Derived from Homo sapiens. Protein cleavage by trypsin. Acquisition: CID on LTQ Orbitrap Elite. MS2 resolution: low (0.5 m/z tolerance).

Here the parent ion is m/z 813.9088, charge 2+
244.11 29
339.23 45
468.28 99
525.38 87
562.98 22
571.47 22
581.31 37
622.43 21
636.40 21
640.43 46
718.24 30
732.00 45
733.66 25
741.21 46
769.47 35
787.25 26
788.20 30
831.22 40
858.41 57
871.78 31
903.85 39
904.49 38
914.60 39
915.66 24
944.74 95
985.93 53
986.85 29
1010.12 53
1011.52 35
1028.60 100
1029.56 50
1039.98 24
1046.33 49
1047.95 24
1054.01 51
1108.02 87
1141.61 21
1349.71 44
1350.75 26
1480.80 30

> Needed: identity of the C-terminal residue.
K, that is, lysine.

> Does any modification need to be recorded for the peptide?
Yes. To be listed: cyclisation to pyroglutamate on the N-terminus.

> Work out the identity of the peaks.
525.38 (y(4)) | 640.43 (y(5)) | 769.47 (y(6)) | 339.23 (b(3)) | 468.28 (b(4)) | 581.31 (b(5)) | 858.41 (b(7)) | 1480.80 (b(12)) | 622.43 (y(5)-18) | 1141.61 (y(9)-18) | 571.47 (y(9)-18^2)

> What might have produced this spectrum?
[Gln->pyro-Glu]-QLNEINYEDHKLK, almost certain

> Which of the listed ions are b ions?
b3, b4, b5, b7 and b12.

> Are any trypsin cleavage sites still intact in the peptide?
1, C-terminal to K11.

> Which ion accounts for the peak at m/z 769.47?
Peak at m/z 769.47, assigned y(6): the last 6 residues (EDHKLK), charge 1+.

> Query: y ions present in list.
y4, y5 and y6.